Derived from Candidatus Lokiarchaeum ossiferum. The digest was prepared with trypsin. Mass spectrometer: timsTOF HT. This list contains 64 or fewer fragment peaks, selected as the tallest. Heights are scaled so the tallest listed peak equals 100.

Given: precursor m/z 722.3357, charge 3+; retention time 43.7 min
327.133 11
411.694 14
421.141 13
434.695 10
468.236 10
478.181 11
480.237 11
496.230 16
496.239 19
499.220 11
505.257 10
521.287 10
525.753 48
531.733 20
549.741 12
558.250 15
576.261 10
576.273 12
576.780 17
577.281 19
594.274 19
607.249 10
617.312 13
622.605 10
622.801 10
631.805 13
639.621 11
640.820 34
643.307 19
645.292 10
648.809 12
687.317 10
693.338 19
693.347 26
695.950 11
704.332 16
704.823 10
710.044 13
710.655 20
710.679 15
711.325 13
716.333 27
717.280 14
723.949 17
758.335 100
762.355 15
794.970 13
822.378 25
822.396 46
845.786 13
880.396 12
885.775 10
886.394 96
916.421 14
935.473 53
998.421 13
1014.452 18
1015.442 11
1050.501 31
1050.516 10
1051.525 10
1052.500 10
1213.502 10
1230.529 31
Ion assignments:
b7++ 411.69
y7-H2O++ 434.70
b8++ 468.24
HGWV internal 480.24
y4 496.24
y8-NH3++ 499.22
b9++ 525.75
y9-NH3++ 549.74
y9++ 558.25
b10++ 576.27
b5 594.27
y10-NH3++ 607.25
y5 643.31
b6 693.35
b12++ 704.33
parent-H2O+++ 716.33
y6 758.34
b7 822.40
y7 886.39
b8 935.47
y8 1014.45
b9 1050.50
y10-NH3 1213.50
y10 1230.53
Likeliest peptide: VNHGWVEIDTQQDFDYAK [very strong, 99%]
Modifications: none
Precursor error: -0.4 ppm
Intensity explained: 55%
Bonds covered: 10 of 17
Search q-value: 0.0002
Protein: MobA-like NTP transferase domain-containing protein (NEF87_004220, A0ABY6HWM5)
Residues: 298-315
Species: Candidatus Lokiarchaeum
Order not fixed by the main ion series: V1-W5, D15-K18